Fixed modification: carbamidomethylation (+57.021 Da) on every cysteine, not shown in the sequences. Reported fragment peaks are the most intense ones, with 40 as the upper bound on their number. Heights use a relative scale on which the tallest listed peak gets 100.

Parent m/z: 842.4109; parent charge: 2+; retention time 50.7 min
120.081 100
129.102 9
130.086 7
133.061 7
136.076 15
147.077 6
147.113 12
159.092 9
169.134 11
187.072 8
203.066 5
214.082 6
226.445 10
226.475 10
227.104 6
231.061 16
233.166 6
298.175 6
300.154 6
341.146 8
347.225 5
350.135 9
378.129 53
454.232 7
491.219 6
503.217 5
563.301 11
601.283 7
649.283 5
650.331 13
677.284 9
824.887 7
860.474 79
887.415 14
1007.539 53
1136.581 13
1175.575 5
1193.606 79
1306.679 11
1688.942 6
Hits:
- DDFLGEFPLSSESIK, 99%
Modified residues: none; Elemental formula: C76H114N16O27; Theoretical neutral mass: 1682.8039 Da; Neutral mass: 1682.807 Da; Order not shown by the fragments: P8-L9, S11-E12, S13-I14
Matched peaks:
120.081 immonium F
129.102 y1-H2O
130.086 y1-NH3
147.113 y1
187.072 internal-GE
203.066 a2
231.061 b2
298.175 internal-PLS
300.154 internal-LGE
347.225 y3
350.135 a3
378.129 b3
491.219 b4
563.301 y5
601.283 internal-PLSSES
649.283 a6
650.331 y6
677.284 b6
860.474 y8
1007.539 y9
1136.581 y10
1175.575 y11-H2O
1193.606 y11
1306.679 y12

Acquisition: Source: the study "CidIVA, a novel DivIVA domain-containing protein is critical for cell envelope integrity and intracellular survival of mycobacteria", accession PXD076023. FLAG immunoprecipitation from cell lysates; reduction with TCEP, alkylation with iodoacetamide, trypsin digestion 16 h at 37 °C, C18 cleanup; LC-MS/MS on Orbitrap, Proteome Discoverer results. Conditions of this sample: organism: Mycobacterium smegmatis; material: cell lysate immunoprecipitate; treatment: anti-FLAG pull-down; time: 12 h growth. Cleaved with trypsin. How were the spectra acquired? On orbitrap, using HCD.